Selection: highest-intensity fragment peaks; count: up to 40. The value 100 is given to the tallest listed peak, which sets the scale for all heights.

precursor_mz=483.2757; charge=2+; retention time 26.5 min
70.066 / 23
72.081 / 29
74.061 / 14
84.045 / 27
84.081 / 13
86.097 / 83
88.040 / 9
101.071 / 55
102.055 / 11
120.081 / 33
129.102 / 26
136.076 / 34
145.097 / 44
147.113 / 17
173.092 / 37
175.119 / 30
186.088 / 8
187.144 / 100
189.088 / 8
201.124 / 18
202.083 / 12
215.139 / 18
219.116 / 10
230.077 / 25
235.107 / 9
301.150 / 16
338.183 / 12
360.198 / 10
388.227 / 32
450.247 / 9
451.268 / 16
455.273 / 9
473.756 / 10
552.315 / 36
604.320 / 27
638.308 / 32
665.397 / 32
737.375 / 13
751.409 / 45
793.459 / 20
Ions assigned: 74.061: a1; 84.045: immonium Q-NH3; 86.097: immonium L/I; 101.071: immonium Q; 136.076: immonium Y; 145.097: a2; 173.092: b2; 175.119: y1; 187.144: internal IT-CO; 215.139: internal IT; 301.150: b3; 338.183: y2; 388.227: y6-H2O²⁺; 451.268: y3; 552.315: y4; 665.397: y5; 793.459: y6
Candidate sequences: {"TAQITLYR": "99%"}
Modifications: none
Monoisotopic mass: 964.5342 Da
Protein match: Valine--tRNA ligase (PSYICH_LOCUS2540, A0A9P0G7Q9)
Location: 831-838
Protein's organism: Psylliodes chrysocephalus
Measured neutral mass: 964.537 Da
Stretches of unproven order: T1-A2

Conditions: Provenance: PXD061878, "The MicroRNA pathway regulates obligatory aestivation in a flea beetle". Sample: Psylliodes chrysocephalus. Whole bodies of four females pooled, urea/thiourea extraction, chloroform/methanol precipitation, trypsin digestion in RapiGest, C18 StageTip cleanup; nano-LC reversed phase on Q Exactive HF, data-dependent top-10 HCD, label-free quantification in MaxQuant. Experimental condition: material: whole body, adult females (pool of 4). For digestion, trypsin was used. Which fragmentation method? HCD.